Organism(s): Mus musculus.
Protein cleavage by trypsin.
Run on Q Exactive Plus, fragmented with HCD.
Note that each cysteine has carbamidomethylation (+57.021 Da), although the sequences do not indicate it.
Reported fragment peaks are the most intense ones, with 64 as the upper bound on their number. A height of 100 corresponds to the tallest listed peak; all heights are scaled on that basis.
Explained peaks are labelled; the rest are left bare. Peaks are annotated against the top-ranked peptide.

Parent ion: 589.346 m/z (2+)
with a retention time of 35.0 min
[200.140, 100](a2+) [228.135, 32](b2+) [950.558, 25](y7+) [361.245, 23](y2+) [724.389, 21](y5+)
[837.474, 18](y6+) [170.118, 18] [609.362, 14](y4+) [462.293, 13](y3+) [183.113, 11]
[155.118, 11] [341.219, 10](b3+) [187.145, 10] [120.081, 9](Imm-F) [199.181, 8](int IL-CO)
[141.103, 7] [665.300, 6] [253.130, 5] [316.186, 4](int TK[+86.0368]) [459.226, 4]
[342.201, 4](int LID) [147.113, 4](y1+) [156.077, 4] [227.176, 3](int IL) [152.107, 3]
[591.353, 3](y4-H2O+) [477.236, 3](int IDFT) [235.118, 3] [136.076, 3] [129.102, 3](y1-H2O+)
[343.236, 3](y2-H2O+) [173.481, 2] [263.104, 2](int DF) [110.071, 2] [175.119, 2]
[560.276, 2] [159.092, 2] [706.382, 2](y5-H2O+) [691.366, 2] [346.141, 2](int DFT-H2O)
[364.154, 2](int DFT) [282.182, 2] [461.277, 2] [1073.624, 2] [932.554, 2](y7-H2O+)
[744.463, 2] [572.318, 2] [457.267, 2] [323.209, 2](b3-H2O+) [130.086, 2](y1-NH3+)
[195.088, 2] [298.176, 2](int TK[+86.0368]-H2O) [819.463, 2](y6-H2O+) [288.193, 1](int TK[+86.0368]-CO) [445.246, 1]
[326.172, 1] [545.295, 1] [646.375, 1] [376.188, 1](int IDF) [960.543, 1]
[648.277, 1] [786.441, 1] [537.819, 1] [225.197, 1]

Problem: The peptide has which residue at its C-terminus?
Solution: Lysine, symbol K.

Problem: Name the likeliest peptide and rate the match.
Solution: NILIDFTK[+86.0368]K
Confidence: 90%
Competing matches: none found

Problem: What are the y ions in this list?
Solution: y1, y2, y3, y4, y5, y6 and y7.

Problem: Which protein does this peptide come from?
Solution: Hexokinase-1 (Hk1, P17710), residues 812 to 820.

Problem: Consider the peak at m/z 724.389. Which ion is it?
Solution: The peak at m/z 724.389 comes from y5+, that is, the last 5 residues (DFTKK), charge 1+.

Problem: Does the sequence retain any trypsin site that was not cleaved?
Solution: No site was missed.